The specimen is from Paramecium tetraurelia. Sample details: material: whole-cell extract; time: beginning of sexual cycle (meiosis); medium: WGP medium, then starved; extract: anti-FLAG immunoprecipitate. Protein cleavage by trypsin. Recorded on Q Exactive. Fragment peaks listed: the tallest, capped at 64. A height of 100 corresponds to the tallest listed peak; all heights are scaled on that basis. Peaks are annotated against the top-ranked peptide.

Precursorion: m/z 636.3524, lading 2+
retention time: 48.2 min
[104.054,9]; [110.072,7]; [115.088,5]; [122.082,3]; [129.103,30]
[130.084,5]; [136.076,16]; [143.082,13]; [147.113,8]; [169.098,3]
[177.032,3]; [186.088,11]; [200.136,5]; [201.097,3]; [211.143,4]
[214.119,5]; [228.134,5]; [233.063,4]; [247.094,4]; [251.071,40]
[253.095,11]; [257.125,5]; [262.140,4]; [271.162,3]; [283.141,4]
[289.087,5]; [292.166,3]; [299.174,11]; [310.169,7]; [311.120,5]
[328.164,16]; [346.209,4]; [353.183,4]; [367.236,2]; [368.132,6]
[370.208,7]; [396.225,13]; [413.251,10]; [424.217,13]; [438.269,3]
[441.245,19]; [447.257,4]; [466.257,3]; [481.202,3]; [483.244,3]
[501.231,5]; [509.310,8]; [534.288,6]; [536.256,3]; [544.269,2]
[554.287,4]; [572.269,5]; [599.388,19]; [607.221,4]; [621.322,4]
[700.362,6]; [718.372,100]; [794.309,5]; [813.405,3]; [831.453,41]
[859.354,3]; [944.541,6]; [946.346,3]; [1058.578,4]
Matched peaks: {"147.113": "y1", "346.209": "y4", "447.257": "y5", "534.288": "y6", "621.322": "y7", "718.372": "y8", "831.453": "y9", "944.541": "y10", "1058.578": "y11", "143.082": "b2", "214.119": "b3", "328.164": "b4", "441.245": "b5", "129.103": "y1-H2O", "130.084": "y1-NH3", "700.362": "y8-H2O", "424.217": "b5-NH3", "115.088": "a2", "413.251": "a5", "186.088": "AN internal", "211.143": "IP internal", "228.134": "NI internal", "257.125": "AAN internal", "299.174": "ANI internal", "370.208": "AANI internal", "438.269": "NIIP internal", "501.231": "PSSTGA internal"}
First choice: AAANIIPSSTGAAK (0.99)
Molecular formula: C54H94N16O19; Error: +1.7 ppm; Bond coverage: 10 of 13; Measured neutral mass: 1270.690 Da